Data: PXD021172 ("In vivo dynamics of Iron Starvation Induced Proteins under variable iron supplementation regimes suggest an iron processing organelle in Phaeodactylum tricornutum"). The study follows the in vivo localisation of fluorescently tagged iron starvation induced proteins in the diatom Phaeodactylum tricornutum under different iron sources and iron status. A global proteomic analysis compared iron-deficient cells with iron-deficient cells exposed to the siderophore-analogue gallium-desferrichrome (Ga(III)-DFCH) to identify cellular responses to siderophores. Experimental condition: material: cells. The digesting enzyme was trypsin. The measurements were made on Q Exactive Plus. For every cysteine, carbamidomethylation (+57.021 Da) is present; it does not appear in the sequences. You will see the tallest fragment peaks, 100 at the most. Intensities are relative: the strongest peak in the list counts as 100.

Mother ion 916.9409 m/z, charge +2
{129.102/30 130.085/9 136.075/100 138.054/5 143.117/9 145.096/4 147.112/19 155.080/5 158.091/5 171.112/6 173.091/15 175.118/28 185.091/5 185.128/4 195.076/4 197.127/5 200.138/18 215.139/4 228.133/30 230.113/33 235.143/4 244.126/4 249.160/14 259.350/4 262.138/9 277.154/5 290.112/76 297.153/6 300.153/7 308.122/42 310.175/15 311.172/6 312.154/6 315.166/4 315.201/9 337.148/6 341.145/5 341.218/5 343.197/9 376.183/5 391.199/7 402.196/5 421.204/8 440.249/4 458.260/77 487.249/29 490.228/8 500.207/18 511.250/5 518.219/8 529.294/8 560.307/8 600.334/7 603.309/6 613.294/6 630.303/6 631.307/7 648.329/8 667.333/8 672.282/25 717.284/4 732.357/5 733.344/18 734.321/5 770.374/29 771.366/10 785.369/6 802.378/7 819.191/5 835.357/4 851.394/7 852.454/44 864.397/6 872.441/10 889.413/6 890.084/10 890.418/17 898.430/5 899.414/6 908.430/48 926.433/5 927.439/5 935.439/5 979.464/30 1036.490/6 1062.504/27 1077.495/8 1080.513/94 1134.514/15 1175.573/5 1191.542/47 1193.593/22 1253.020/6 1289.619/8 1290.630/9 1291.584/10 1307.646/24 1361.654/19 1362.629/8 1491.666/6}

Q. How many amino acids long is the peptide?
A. The peptide is 20 residues long.

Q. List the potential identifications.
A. TAGLEGLGGSTSSDAAPVDK
Probability correct: 0.90

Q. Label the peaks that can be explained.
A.
129.102,y1-18
130.085,y1-17
145.096,a2
147.112,y1
155.080,b2-18
173.091,b2
228.133,int(GLG)
230.113,b3
244.126,y2-18
262.138,y2
300.153,int(GLE)
312.154,int(PVD)
315.166,int(LGGS)
315.201,a4
343.197,b4
440.249,y4-18
458.260,y4
511.250,b6-18
529.294,y5
600.334,y6
785.369,y8-17
802.378,y8
889.413,y9
908.430,precursor-17^2
1077.495,y11
1134.514,y12
1191.542,y13
1361.654,y15